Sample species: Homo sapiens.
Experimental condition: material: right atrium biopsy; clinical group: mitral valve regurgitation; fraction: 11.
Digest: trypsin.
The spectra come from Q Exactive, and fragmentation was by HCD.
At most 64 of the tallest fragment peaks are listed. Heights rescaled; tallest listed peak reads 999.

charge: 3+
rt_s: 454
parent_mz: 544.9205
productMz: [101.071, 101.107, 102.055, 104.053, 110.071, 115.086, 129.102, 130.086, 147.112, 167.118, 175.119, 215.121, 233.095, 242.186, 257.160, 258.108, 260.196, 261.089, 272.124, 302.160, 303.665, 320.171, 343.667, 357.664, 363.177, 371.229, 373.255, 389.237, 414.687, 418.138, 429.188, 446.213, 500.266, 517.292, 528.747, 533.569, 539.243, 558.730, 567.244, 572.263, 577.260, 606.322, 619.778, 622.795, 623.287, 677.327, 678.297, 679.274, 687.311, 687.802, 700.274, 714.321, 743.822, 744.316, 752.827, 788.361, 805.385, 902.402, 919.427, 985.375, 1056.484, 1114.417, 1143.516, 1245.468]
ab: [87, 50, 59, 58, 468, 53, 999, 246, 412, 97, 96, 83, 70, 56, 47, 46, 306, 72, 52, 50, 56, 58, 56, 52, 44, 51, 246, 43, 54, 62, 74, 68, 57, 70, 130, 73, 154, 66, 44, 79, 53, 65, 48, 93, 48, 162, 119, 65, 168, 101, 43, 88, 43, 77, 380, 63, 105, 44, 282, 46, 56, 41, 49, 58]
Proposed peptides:
#1 KMETSHNQC(cam)QELK [confident, 99%]
PTMs: carbamidomethylation on C9; Elemental formula: C65H109N21O24S2; Calculated monoisotopic mass: 1631.7396 Da; Intensity explained: 75%; Cleavages seen: 11 of 12; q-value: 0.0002
Labelled peaks:
- imm(Q), 101.071
- a1, 101.107
- imm(E), 102.055
- imm(M), 104.053
- imm(H), 110.071
- y1-H2O, 129.102
- y1-NH3, 130.086
- y1, 147.112
- internal-ME-CO, 233.095
- y2-H2O, 242.186
- internal-QE, 258.108
- y2, 260.196
- internal-ME, 261.089
- b6++, 357.664
- y3-H2O, 371.229
- y3, 389.237
- b7++, 414.687
- internal-C(cam)QE, 418.138
- y4-NH3, 500.266
- y4, 517.292
- y8++, 528.747
- precursor-NH3+++, 539.243
- b9++, 558.730
- y9++, 572.263
- b5, 577.260
- y5, 677.327
- y11-H2O++, 678.297
- y11++, 687.311
- b6, 714.321
- b12++, 743.822
- y12-NH3++, 744.316
- y12++, 752.827
- y6-NH3, 788.361
- y6, 805.385
- y7-NH3, 902.402
- y7, 919.427
- y8, 1056.484
- y9, 1143.516